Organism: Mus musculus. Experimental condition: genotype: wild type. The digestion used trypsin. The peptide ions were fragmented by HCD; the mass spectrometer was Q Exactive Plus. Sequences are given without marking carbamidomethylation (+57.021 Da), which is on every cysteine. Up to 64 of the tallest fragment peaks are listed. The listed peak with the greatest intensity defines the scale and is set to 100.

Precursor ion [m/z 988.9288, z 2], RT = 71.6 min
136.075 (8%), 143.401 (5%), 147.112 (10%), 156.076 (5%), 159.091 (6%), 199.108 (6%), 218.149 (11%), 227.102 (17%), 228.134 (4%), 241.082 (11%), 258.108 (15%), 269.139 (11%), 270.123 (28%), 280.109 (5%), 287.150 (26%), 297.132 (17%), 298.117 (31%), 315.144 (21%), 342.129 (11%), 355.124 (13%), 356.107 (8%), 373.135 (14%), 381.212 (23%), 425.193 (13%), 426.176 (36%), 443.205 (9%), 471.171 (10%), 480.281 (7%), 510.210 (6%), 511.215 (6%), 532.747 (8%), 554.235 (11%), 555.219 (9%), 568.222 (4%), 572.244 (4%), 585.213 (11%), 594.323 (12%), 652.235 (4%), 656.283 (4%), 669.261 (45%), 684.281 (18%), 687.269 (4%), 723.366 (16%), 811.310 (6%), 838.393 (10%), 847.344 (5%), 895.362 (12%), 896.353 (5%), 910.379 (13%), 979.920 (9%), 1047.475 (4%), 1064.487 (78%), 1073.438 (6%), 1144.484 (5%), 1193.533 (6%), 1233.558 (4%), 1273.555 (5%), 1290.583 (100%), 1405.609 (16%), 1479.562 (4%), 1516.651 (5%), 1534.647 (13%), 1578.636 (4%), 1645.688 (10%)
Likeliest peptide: QWQEDPEPEDENVYAK
P(correct): 0.99
Molecular formula: C86H121N21O33; Error: -0.3 ppm; Matched intensity: 83%; Backbone bonds with an ion: 13 of 15; Taxon: Mus musculus; Neutral mass: 1975.843 Da
Interpreted peaks: imm Y (136.075), y1 (147.112), imm W (159.091), internal PE-CO (199.108), y2 (218.149), internal PE (227.102), internal QE (258.108), a2 (287.150), b2-H2O (297.132), b2-NH3 (298.117), b2 (315.144), internal EDP (342.129), internal QED-H2O (355.124), internal QED (373.135), y3 (381.212), b3-H2O (425.193), b3-NH3 (426.176), b3 (443.205), internal EDPE (471.171), y4 (480.281), y9^2+ (532.747), b4-H2O (554.235), b4-NH3 (555.219), internal PEPED (568.222), b4 (572.244), internal PEDEN (585.213), y5 (594.323), b5-H2O (669.261), internal PEDENV (684.281), b5 (687.269), y6 (723.366), y7 (838.393), b7-H2O (895.362), precursor-H2O^2+ (979.920), y9 (1064.487), y10 (1193.533), y11-NH3 (1273.555), y11 (1290.583), y12 (1405.609), b12-H2O (1479.562), y13-H2O (1516.651), y13 (1534.647), b13-H2O (1578.636), y14-NH3 (1645.688)